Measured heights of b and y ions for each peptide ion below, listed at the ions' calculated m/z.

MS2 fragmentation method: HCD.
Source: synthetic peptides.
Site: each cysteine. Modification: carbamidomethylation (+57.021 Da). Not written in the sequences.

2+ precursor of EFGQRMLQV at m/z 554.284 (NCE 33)
118.086 : 34 <y1>, 246.145 : 15 <y2>, 277.118 : 5 <b2>, 618.299 : 11 <b5>, 646.370 : 14 <y5>
749.340 : 17 <b6>, 774.429 : 8 <y6>, 831.451 : 100 <y7>, 862.424 : 45 <b7>, 978.519 : 4 <y8>
990.483 : 12 <b8>

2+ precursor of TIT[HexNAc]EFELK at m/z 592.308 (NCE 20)
215.139 : 100 <b2>, 260.197 : 4 <y2>, 389.239 : 3 <y3>, 536.308 : 11 <y4>, 665.350 : 18 <y5>
969.478 : 67 <y6>

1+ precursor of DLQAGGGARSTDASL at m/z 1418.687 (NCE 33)
357.177 : 4 <b3>, 428.214 : 3 <b4>, 485.235 : 1 <b5>, 542.257 : 4 <b6>, 599.278 : 3 <b7>
670.315 : 3 <b8>, 826.417 : 12 <b9>, 877.437 : 2 <y9>, 913.449 : 3 <b10>, 934.459 : 2 <y10>
991.480 : 4 <y11>, 1014.496 : 12 <b11>, 1062.517 : 4 <y12>, 1129.523 : 100 <b12>, 1190.576 : 7 <y13>
1200.560 : 3 <b13>, 1287.592 : 5 <b14>, 1303.660 : 47 <y14>

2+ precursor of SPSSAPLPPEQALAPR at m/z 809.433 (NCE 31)
185.092 : 9 <b2>, 272.124 : 5 <b3>, 272.172 : 5 <y2>, 343.209 : 3 <y3>, 359.156 : 5 <b4>
430.193 : 18 <b5>, 441.246 : 1 <y8++>, 489.772 : 50 <y9++>, 527.246 : 4 <b6>, 527.330 : 2 <y5>
594.840 : 3 <y11++>, 630.359 : 2 <y12++>, 640.330 : 9 <b7>, 655.389 : 4 <y6>, 765.917 : 1 <y15++>
784.431 : 1 <y7>, 881.484 : 10 <y8>, 978.537 : 87 <y9>, 1091.621 : 6 <y10>, 1188.674 : 100 <y11>
1259.711 : 7 <y12>, 1346.743 : 3 <y13>, 1433.775 : 3 <y14>

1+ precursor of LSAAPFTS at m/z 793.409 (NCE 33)
201.123 : 11 <b2>, 207.098 : 19 <y2>, 272.160 : 22 <b3>, 343.198 : 13 <b4>, 354.166 : 9 <y3>
440.250 : 8 <b5>, 451.219 : 100 <y4>, 522.256 : 12 <y5>

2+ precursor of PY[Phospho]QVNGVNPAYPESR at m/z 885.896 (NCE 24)
262.151 : 8 <y2>, 341.090 : 11 <b2>, 469.148 : 15 <b3>, 488.246 : 100 <y4>, 568.217 : 22 <b4>
651.310 : 11 <y5>, 682.260 : 10 <b5>, 819.400 : 46 <y7>, 838.349 : 13 <b7>, 933.442 : 27 <y8>
952.392 : 17 <b8>, 1089.532 : 16 <y10>, 1120.482 : 4 <b10>, 1203.575 : 17 <y11>, 1283.546 : 41 <b11>
1302.644 : 7 <y12>

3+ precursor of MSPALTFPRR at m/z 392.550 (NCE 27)
175.119 : 9 <y1>, 219.080 : 10 <b2>, 338.698 : 4 <y5++>, 395.240 : 18 <y6++>, 428.273 : 4 <y3>
430.759 : 40 <y7++>, 479.285 : 100 <y8++>, 522.801 : 44 <y9++>, 575.341 : 2 <y4>, 676.389 : 5 <y5>
789.473 : 2 <y6>, 860.510 : 2 <y7>

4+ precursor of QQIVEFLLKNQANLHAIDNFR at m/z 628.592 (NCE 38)
175.119 : 20 <y1>, 257.124 : 7 <b2>, 322.187 : 11 <y2>, 370.208 : 3 <b3>, 436.230 : 61 <y3>
436.722 : 26 <y7++>, 493.264 : 3 <y8++>, 514.271 : 3 <y13+++>, 550.286 : 4 <y9++>, 551.257 : 27 <y4>
551.966 : 4 <y14+++>, 585.804 : 6 <y10++>, 589.660 : 3 <y15+++>, 607.351 : 2 <b10++>, 638.683 : 3 <y16+++>
649.834 : 4 <y11++>, 664.341 : 47 <y5>, 681.697 : 2 <y17+++>, 706.855 : 24 <y12++>, 714.720 : 2 <y18+++>
735.378 : 100 <y6>, 745.388 : 6 <b6>, 770.903 : 27 <y13++>, 827.445 : 11 <y14++>, 872.437 : 56 <y7>
883.987 : 7 <y15++>, 957.521 : 3 <y16++>, 985.521 : 15 <y8>, 1099.564 : 18 <y9>, 1170.601 : 16 <y10>
1298.660 : 7 <y11>, 1412.703 : 9 <y12>, 1540.798 : 3 <y13>